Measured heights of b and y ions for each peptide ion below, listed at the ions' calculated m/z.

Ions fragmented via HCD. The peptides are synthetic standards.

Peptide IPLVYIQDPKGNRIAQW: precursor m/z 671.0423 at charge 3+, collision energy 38
mz 205.097 relInt 10 assignment y1
mz 211.144 relInt 100 assignment b2
mz 324.228 relInt 8 assignment b3
mz 333.156 relInt 3 assignment y2
mz 423.297 relInt 4 assignment b4
mz 486.772 relInt 6 assignment y8^2
mz 535.299 relInt 19 assignment y9^2
mz 586.360 relInt 4 assignment b5
mz 656.841 relInt 2 assignment y11^2
mz 673.378 relInt 2 assignment y5
mz 713.383 relInt 2 assignment y12^2
mz 787.421 relInt 3 assignment y6
mz 794.915 relInt 4 assignment y13^2
mz 844.442 relInt 27 assignment y7
mz 972.537 relInt 9 assignment y8
mz 1069.590 relInt 51 assignment y9
mz 1184.617 relInt 7 assignment y10
mz 1312.676 relInt 7 assignment y11

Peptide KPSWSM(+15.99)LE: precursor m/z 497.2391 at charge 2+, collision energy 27
mz 148.060 relInt 56 assignment y1
mz 226.155 relInt 10 assignment b2
mz 261.145 relInt 37 assignment y2
mz 313.187 relInt 2 assignment b3
mz 367.171 relInt 20 assignment b6^2
mz 408.180 relInt 3 assignment y3
mz 423.713 relInt 8 assignment b7^2
mz 495.212 relInt 7 assignment y4
mz 499.266 relInt 14 assignment b4
mz 586.298 relInt 13 assignment b5
mz 733.334 relInt 100 assignment b6
mz 846.418 relInt 66 assignment b7
mz 865.376 relInt 2 assignment y7

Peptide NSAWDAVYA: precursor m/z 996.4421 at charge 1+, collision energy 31
mz 202.082 relInt 81 assignment b2
mz 253.118 relInt 18 assignment y2
mz 273.119 relInt 100 assignment b3
mz 459.199 relInt 45 assignment b4
mz 574.226 relInt 34 assignment b5
mz 645.263 relInt 65 assignment b6
mz 744.331 relInt 23 assignment b7

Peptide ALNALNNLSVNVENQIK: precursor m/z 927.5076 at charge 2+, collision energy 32
mz 147.113 relInt 8 assignment y1
mz 185.128 relInt 25 assignment b2
mz 260.197 relInt 10 assignment y2
mz 299.171 relInt 100 assignment b3
mz 370.208 relInt 78 assignment b4
mz 388.255 relInt 8 assignment y3
mz 483.293 relInt 12 assignment b5
mz 502.298 relInt 36 assignment y4
mz 597.336 relInt 6 assignment b6
mz 631.341 relInt 37 assignment y5
mz 711.378 relInt 7 assignment b7
mz 730.409 relInt 16 assignment y6
mz 824.462 relInt 7 assignment b8
mz 844.452 relInt 46 assignment y7
mz 943.521 relInt 25 assignment y8
mz 1030.553 relInt 71 assignment y9
mz 1143.637 relInt 23 assignment y10
mz 1257.680 relInt 22 assignment y11
mz 1371.723 relInt 36 assignment y12
mz 1484.807 relInt 11 assignment y13
mz 1555.844 relInt 4 assignment y14
mz 1669.887 relInt 1 assignment y15

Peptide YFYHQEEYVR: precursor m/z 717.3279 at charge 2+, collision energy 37
mz 175.119 relInt 38 assignment y1
mz 274.187 relInt 6 assignment y2
mz 311.139 relInt 28 assignment b2
mz 437.251 relInt 21 assignment y3
mz 474.202 relInt 1 assignment b3
mz 480.730 relInt 59 assignment y7^2
mz 562.262 relInt 9 assignment y8^2
mz 566.293 relInt 25 assignment y4
mz 611.261 relInt 4 assignment b4
mz 635.796 relInt 3 assignment y9^2
mz 695.336 relInt 49 assignment y5
mz 739.320 relInt 2 assignment b5
mz 823.394 relInt 100 assignment y6
mz 868.362 relInt 2 assignment b6
mz 960.453 relInt 60 assignment y7
mz 997.405 relInt 4 assignment b7
mz 1123.517 relInt 38 assignment y8
mz 1160.468 relInt 1 assignment b8
mz 1270.585 relInt 4 assignment y9

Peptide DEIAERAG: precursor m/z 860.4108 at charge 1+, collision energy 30
mz 147.076 relInt 3 assignment y2
mz 245.077 relInt 21 assignment b2
mz 303.178 relInt 25 assignment y3
mz 358.161 relInt 23 assignment b3
mz 429.198 relInt 15 assignment b4
mz 503.257 relInt 4 assignment y5
mz 558.241 relInt 6 assignment b5
mz 616.341 relInt 43 assignment y6
mz 714.342 relInt 27 assignment b6
mz 745.384 relInt 100 assignment y7
mz 785.379 relInt 9 assignment b7

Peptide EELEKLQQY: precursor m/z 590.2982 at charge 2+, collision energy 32
mz 182.081 relInt 97 assignment y1
mz 259.092 relInt 100 assignment b2
mz 310.140 relInt 38 assignment y2
mz 372.177 relInt 11 assignment b3
mz 438.198 relInt 14 assignment y3
mz 501.219 relInt 12 assignment b4
mz 551.282 relInt 8 assignment y4
mz 629.314 relInt 4 assignment b5
mz 679.377 relInt 57 assignment y5
mz 742.398 relInt 22 assignment b6
mz 808.420 relInt 61 assignment y6
mz 870.457 relInt 23 assignment b7
mz 921.504 relInt 61 assignment y7
mz 998.515 relInt 7 assignment b8
mz 1050.547 relInt 3 assignment y8

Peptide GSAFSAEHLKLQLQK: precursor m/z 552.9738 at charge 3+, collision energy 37
mz 145.061 relInt 34 assignment b2
mz 147.113 relInt 48 assignment y1
mz 216.098 relInt 10 assignment b3
mz 275.171 relInt 24 assignment y2
mz 379.250 relInt 6 assignment y6^2
mz 388.255 relInt 25 assignment y3
mz 504.322 relInt 32 assignment y8^2
mz 516.314 relInt 13 assignment y4
mz 568.843 relInt 14 assignment y9^2
mz 604.362 relInt 21 assignment y10^2
mz 629.398 relInt 29 assignment y5
mz 647.878 relInt 100 assignment y11^2
mz 691.875 relInt 4 assignment b13^2
mz 721.412 relInt 60 assignment y12^2
mz 756.930 relInt 25 assignment y13^2
mz 757.493 relInt 38 assignment y6
mz 870.577 relInt 27 assignment y7
mz 1007.636 relInt 16 assignment y8